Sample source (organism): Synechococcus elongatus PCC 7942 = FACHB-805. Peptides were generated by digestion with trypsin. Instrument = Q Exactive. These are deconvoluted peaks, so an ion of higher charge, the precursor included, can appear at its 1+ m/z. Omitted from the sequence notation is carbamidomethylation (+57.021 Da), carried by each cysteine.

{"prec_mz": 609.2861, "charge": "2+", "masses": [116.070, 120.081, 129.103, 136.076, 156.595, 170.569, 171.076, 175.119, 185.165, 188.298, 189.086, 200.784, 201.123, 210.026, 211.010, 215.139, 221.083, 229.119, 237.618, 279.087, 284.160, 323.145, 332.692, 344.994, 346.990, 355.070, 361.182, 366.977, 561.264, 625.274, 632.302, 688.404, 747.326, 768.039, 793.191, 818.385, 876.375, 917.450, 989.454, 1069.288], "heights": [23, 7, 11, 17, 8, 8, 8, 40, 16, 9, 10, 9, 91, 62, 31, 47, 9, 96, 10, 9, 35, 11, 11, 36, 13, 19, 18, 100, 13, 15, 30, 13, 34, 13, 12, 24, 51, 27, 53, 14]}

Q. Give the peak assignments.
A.
y1 175.119
y3 361.182
y5 561.264
y6 632.302
y7 747.326
y8 876.375
y9 989.454
b2 229.119
a2 201.123

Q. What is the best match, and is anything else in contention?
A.
1. VEIEDAAEADR	very high, 99%

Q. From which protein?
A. DNA gyrase subunit B (SEB0035, Q8GIT7), residues 604 to 614.

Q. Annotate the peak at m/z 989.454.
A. The identity of the m/z 989.454 peak is y9: the last 9 residues (IEDAAEADR), charge 1+.

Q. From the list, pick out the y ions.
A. y1, y3, y5, y6, y7, y8 and y9.